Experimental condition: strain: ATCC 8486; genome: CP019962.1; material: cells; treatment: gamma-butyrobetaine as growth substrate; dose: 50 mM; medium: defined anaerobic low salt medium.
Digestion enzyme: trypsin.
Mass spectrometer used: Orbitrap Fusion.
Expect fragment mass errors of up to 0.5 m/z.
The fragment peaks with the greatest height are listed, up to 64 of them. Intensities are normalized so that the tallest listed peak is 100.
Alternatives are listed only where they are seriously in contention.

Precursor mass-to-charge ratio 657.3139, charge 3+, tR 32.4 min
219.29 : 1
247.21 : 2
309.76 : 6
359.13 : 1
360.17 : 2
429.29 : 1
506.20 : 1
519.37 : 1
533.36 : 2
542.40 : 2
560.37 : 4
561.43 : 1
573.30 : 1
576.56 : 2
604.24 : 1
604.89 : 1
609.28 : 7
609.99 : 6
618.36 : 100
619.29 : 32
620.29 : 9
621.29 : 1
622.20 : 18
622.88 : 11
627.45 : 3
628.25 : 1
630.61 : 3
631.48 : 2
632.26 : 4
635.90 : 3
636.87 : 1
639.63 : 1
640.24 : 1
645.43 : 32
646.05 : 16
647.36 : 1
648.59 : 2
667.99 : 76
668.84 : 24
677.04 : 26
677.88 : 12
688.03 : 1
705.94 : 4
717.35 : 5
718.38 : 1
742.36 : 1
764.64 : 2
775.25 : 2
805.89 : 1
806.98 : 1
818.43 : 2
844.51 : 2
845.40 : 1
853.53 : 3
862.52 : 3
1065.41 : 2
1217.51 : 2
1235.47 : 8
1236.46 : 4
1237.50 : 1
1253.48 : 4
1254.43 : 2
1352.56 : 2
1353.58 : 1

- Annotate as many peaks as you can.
  - 618.36: y5
- 309.76: y5^2+
- 717.35: y6
- 705.94: y12^2+
- 862.52: y15^2+
- 360.17: b3
- 560.37: b5
- 1065.41: b9
- 1253.48: b11
- 627.45: b11^2+
- 677.04: b12^2+
- 853.53: y15-H2O^2+
- 542.40: b5-H2O
- 1235.47: b11-H2O
- 667.99: b12-H2O^2+
- 561.43: b5 M+1
- 619.29: y5 M+1
- 718.38: y6 M+1
- 1236.46: b11-H2O M+1
- 1254.43: b11 M+1

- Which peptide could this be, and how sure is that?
  FVLSLSC(cam)EESTVPDC(cam)VK (0.99)

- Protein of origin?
  Uncharacterized protein (B2M23_07925, A0A0U2MHS1), residues 117 to 133.

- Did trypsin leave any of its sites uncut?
  No.